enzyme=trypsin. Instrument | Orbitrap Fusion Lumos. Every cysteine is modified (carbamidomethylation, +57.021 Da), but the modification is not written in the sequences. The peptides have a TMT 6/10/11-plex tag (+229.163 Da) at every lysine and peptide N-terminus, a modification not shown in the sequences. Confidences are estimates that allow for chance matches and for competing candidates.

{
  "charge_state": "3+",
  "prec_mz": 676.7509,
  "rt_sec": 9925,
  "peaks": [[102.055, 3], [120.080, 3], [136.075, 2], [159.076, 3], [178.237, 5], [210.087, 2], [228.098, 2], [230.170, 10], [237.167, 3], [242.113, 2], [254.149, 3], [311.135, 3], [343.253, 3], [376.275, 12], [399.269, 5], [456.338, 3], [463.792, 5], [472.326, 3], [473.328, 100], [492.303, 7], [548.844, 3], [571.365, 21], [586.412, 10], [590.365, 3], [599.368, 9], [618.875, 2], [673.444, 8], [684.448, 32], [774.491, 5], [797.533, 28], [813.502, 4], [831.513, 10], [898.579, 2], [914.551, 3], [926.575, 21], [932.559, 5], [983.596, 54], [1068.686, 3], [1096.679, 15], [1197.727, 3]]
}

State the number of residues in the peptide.
The peptide has 15 residues.

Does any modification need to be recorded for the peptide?
None to report.

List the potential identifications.
1. LLDLLEGLTGTSLPK (0.99)

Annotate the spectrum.
y1	376.275
y2	473.328
y2^2+	237.167
y3	586.412
y4	673.444
y5	774.491
y6	831.513
y7	932.559
b1	343.253
b2	456.338
b3	571.365
b4	684.448
b5	797.533
b6	926.575
b7	983.596
b8	1096.679
b9	1197.727
y6-18	813.502
y7-18	914.551
a6	898.579
a8	1068.686
int(TG)	159.076
immonium E	102.055
tag ion	230.170

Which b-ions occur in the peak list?
b1, b2, b3, b4, b5, b6, b7, b8 and b9.

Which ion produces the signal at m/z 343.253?
The peak at m/z 343.253 belongs to b1, i.e. the first residue (L), charge 1+.

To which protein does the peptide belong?
Utrophin (UTRN, A0ABI7X2K6), residues 69 to 83.